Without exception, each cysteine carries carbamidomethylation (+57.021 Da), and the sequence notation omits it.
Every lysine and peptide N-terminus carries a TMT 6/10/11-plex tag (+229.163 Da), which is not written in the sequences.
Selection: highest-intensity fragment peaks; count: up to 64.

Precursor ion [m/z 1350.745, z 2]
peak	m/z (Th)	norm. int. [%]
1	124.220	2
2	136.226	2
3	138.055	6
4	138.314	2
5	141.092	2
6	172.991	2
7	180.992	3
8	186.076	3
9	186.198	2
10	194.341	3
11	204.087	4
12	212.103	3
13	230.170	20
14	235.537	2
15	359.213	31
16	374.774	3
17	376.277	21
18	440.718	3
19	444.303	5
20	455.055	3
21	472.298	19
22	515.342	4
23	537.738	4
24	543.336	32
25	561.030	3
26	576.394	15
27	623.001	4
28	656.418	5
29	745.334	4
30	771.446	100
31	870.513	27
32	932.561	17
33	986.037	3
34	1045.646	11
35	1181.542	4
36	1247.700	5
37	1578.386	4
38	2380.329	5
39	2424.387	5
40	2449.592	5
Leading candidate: EIAIDVPNVSWSDIGGLESIK, probability 0.99
PTMs: only the fixed ones; Calculated mass: 2699.4787 Da; Protein match: ATPase family gene 2 protein homolog A (AFG2A, Q8NB90); Precursor neutral mass: 2699.475 Da; Order not fixed by the main ion series: P7-W11, S12-D13, G15-E18, S19-I20
Fragment ions:
212.10: int PN
230.17: intact tag
359.21: b1+
376.28: y1+
444.30: a2+
472.30: b2+
515.34: a3+
543.34: b3+
576.39: y3+
656.42: b4+
771.45: b5+
870.51: b6+
932.56: y7+
1045.65: y8+
1247.70: y10+

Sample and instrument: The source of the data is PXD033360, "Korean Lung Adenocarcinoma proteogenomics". The sample material stems from Homo sapiens. Sample conditions: material: lung tissue; clinical group: never-smoker lung adenocarcinoma without EGFR or ALK alteration; extract: tryptic peptides, high-pH reversed-phase fraction, global proteome; fraction: 19. Proteolytic enzyme: trypsin. The fragmentation method was HCD, and the measurements were made on Q Exactive.